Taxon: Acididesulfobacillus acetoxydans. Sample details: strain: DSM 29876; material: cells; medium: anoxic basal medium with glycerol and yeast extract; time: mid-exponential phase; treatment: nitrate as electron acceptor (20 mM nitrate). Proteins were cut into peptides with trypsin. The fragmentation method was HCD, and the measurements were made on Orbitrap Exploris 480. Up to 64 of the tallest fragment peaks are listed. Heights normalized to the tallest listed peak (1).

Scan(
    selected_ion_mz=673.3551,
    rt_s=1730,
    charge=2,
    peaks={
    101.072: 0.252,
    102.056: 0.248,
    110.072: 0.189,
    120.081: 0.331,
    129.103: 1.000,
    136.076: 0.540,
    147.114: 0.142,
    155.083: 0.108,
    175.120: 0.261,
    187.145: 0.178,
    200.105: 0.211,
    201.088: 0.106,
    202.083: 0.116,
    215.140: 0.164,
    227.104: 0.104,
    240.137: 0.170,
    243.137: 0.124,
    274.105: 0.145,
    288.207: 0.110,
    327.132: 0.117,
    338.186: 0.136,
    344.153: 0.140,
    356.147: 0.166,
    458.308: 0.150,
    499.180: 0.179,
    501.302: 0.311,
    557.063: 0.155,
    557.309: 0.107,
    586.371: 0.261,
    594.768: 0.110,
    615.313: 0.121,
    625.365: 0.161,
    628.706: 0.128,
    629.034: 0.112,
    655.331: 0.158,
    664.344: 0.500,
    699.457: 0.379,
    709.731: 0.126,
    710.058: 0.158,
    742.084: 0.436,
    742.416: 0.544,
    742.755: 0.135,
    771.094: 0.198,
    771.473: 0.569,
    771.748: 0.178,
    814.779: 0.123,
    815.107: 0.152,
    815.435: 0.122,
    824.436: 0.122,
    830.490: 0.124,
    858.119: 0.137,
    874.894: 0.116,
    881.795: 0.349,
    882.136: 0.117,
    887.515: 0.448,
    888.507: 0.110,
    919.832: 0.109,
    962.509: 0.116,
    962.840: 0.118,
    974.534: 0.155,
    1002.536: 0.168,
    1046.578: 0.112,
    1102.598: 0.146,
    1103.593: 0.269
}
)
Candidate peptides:
1. QNTDGMLQAVLR - confident, 99%
Formula: C55H96N18O19S; Theoretical neutral mass: 1344.6820 Da; Precursor error: +10.1 ppm; Protein match: ABC-1 domain protein (DEACI_0845, A0A8S0VVX7); Residues: 328-339; Measured neutral mass: 1344.696 Da; Order taken from the database: Q1-N2, A9-V10
Assigned peaks: a1 101.072, y1 175.120, int(TDG) 274.105, y2 288.207, b3-NH3 327.132, b3 344.153, y4 458.308, b5-NH3 499.180, y5 586.371, precursor-H2O++ 664.344, y6 699.457, y7 830.490, y8 887.515, y9 1002.536, y10 1103.593